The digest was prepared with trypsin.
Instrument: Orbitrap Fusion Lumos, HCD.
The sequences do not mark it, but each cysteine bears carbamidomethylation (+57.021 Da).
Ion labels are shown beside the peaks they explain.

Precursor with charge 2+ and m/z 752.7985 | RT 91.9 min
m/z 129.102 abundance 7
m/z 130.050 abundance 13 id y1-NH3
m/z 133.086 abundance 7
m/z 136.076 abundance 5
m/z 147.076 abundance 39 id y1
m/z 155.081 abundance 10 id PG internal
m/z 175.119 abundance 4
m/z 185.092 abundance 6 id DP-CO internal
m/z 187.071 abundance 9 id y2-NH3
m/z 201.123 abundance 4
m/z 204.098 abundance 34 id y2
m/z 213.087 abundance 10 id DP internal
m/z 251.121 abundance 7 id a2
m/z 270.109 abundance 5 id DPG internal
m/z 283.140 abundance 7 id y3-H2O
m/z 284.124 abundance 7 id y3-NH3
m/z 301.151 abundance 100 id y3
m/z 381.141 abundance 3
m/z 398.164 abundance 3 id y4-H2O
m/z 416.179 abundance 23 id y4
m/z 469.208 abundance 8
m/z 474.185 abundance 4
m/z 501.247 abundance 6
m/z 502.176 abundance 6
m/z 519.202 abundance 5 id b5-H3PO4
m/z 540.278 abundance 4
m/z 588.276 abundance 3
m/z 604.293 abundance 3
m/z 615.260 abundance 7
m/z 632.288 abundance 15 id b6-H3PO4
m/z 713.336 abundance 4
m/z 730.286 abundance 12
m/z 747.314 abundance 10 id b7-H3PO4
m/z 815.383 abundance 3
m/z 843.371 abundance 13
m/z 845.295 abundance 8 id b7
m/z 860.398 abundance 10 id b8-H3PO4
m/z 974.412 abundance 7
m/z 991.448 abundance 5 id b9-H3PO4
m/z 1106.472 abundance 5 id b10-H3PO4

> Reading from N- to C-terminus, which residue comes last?
Glutamine (Q).

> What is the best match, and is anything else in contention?
MFGS[+79.9663]NLDLMDPGQ
Match confidence: firm, 99%

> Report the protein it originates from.
cAMP-dependent protein kinase type II-alpha regulatory subunit (Prkar2a, P12367), residues 389 to 401.

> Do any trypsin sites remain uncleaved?
None were missed.